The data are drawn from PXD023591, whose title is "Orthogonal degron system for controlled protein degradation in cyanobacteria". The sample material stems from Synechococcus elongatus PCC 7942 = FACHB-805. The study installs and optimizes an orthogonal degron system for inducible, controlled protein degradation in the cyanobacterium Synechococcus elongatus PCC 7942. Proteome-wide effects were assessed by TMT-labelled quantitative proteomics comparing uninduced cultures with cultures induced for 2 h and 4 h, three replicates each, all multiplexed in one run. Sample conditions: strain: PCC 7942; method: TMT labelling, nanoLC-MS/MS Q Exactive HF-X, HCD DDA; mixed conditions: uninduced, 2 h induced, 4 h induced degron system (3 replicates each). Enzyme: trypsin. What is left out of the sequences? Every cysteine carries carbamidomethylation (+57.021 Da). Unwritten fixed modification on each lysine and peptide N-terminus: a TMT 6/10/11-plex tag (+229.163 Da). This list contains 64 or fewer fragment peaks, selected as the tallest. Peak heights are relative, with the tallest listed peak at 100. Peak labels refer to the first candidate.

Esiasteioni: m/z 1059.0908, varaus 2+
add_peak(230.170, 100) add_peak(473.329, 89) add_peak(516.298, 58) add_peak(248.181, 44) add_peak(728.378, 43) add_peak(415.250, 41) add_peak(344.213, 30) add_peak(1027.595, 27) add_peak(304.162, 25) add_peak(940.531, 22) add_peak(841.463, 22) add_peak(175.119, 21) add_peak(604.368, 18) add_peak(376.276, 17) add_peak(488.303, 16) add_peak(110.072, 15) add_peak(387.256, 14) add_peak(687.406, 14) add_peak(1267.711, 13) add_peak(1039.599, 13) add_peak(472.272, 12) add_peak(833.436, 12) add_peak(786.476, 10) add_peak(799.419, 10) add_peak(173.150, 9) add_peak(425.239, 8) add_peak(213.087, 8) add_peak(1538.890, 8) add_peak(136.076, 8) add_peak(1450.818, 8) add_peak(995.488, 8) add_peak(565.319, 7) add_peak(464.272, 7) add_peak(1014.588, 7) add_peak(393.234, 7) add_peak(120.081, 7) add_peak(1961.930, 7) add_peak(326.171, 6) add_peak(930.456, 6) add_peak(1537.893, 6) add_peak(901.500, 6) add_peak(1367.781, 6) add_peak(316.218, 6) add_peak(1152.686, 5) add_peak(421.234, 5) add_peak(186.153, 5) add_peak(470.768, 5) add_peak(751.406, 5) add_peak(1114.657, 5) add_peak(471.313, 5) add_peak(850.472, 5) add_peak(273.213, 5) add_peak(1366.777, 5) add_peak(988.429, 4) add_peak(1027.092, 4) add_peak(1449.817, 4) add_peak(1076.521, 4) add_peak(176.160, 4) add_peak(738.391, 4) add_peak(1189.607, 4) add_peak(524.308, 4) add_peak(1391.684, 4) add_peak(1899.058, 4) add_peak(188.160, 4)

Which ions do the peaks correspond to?
y(1) = 376.276, y(2) = 473.329, y(3) = 604.368, y(4) = 751.406, y(5) = 850.472, b(1) = 344.213, b(2) = 415.250, b(3) = 516.298, b(5) = 728.378, b(6) = 841.463, b(7) = 940.531, b(8) = 1039.599, b(9) = 1152.686, b(10) = 1267.711, b(11) = 1366.777, y(4)-CH4SO = 687.406, y(5)-CH4SO = 786.476, y(6)-CH4SO = 901.500, y(7)-CH4SO = 1014.588, y(12)-CH4SO = 1537.893, b(12)-CH4SO = 1449.817, a(1) = 316.218, a(2) = 387.256, a(3) = 488.303, precursor-CH4SO^2 = 1027.092, internal PD = 213.087, internal PDL = 326.171, internal PDLV = 425.239, internal PDLVV = 524.308, tag ion = 230.170, b(11) 13C = 1367.781, y(12)-CH4SO 13C = 1538.890

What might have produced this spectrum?
#1 NATPDLVVLDVM(+15.99)MPK: 98%

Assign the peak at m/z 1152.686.
You are looking at b(9) at m/z 1152.686, which corresponds to the first 9 residues (NATPDLVVL), charge 1+.

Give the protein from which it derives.
Probable transcriptional regulator ycf27 (Synpcc7942_1453, Q31N86), residues 47 to 61; the same sequence is also encoded elsewhere (other genes: 1).

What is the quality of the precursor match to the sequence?
The calculated m/z is 1059.0912, so the error is -0.3 ppm.